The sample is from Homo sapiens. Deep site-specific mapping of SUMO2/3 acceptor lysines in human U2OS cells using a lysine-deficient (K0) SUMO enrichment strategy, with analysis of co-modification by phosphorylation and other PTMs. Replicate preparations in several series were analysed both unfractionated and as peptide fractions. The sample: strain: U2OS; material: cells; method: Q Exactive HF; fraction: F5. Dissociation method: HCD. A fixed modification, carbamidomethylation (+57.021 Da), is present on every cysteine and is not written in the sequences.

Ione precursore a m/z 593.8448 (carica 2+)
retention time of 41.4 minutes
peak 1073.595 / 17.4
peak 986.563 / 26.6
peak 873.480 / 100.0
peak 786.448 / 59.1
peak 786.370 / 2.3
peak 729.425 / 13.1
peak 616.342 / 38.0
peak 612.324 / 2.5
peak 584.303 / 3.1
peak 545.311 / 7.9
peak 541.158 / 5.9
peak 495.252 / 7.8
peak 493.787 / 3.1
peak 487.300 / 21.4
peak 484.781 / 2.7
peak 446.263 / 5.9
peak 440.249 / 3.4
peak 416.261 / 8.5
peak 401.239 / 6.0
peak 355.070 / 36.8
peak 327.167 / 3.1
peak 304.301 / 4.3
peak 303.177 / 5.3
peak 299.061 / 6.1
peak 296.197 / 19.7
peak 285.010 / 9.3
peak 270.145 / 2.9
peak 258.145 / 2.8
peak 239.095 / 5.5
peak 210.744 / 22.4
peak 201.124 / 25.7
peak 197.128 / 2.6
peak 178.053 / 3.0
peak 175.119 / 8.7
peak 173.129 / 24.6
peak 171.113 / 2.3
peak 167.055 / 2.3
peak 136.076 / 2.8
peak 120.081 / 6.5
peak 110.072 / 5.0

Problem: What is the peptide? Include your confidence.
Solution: LSLSGLEAIQR [0.99]

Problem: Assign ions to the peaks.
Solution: int GL = 171.113, a2 = 173.129, y1 = 175.119, b2 = 201.124, int LSG = 258.145, b3-H2O = 296.197, y2 = 303.177, b4 = 401.239, y3 = 416.261, b5-H2O = 440.249, y9-H2O^2 = 484.781, y4 = 487.300, y9^2 = 493.787, y5 = 616.342, y6 = 729.425, y7 = 786.448, y8 = 873.480, y9 = 986.563, y10 = 1073.595

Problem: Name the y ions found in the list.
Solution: y1, y2, y3, y4, y5, y6, y7, y8, y9 and y10.

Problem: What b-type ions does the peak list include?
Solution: b2 and b4.

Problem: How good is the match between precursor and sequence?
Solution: The mass error is +2.8 ppm, as the calculated m/z is 593.8431.